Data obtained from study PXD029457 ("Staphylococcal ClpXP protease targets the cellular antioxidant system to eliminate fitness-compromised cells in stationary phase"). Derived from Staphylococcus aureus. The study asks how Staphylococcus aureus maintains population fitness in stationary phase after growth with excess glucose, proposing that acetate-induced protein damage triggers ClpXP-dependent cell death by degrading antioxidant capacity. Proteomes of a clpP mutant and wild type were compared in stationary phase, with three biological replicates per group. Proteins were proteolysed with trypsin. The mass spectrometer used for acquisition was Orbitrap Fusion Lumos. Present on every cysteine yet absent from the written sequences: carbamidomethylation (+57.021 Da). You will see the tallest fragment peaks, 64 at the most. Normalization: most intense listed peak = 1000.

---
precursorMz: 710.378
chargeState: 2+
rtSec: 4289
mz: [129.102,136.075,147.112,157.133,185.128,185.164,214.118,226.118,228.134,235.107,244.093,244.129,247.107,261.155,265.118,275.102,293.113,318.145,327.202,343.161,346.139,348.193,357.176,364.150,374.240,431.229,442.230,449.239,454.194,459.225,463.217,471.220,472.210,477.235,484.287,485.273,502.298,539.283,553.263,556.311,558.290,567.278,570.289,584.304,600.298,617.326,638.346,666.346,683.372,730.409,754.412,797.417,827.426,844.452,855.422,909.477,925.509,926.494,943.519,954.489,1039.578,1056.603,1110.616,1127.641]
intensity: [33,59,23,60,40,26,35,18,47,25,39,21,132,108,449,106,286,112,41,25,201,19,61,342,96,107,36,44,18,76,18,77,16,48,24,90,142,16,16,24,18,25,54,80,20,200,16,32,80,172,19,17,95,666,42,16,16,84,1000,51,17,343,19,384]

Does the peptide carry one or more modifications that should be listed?
No, none.

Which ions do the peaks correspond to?
129.102: y1-H2O, 136.075: immonium Y, 147.112: y1, 157.133: int(AI-CO), 185.128: int(AI), 214.118: int(VN), 228.134: int(NL), 235.107: int(YA), 244.093: int(DQ), 244.129: y2-NH3, 261.155: y2, 265.118: a2, 275.102: b2-H2O, 293.113: b2, 327.202: int(IVN), 343.161: int(NLD), 346.139: b3-H2O, 348.193: int(YAI), 357.176: int(LDQ), 364.150: b3, 374.240: y3, 442.230: int(VNLD), 449.239: a4, 459.225: b4-H2O, 471.220: int(NLDQ), 477.235: b4, 484.287: y4-H2O, 485.273: y4-NH3, 502.298: y4, 558.290: b5-H2O, 600.298: y5-NH3, 617.326: y5, 730.409: y6, 827.426: y7-NH3, 844.452: y7, 925.509: y8-H2O, 926.494: y8-NH3, 943.519: y8, 1039.578: y9-NH3, 1056.603: y9, 1110.616: y10-NH3, 1127.641: y10

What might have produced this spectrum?
EYAIVNLDQLNK
Confidence in the match: 0.99

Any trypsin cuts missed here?
There are none.